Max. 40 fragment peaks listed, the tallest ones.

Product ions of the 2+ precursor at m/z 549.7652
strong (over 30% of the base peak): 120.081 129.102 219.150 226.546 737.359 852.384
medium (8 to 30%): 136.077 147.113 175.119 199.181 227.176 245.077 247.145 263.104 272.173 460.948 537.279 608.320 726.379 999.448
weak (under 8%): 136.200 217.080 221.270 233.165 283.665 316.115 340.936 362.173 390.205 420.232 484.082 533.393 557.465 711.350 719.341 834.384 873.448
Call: VFDEAFQSR
Assignment confidence: secure, 99%
PTMs: none
Calculated monoisotopic mass: 1097.5142 Da
Precursor mass error: +1.5 ppm
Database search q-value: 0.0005
Measured neutral mass: 1097.516 Da
Matched peaks: 120.081 imm. F; 175.119 y1+; 219.150 a2+; 245.077 internal-DE; 247.145 b2+; 263.104 internal-FD; 316.115 internal-DEA; 362.173 b3+; 390.205 y3+; 537.279 y4+; 608.320 y5+; 719.341 y6-H2O+; 737.359 y6+; 834.384 y7-H2O+; 852.384 y7+; 999.448 y8+

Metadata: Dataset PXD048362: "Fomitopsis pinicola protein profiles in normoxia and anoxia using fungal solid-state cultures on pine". In terms of species, the sample is from Fomitopsis pinicola. Protein cleavage by trypsin. The spectra were recorded on Orbitrap Exploris 480.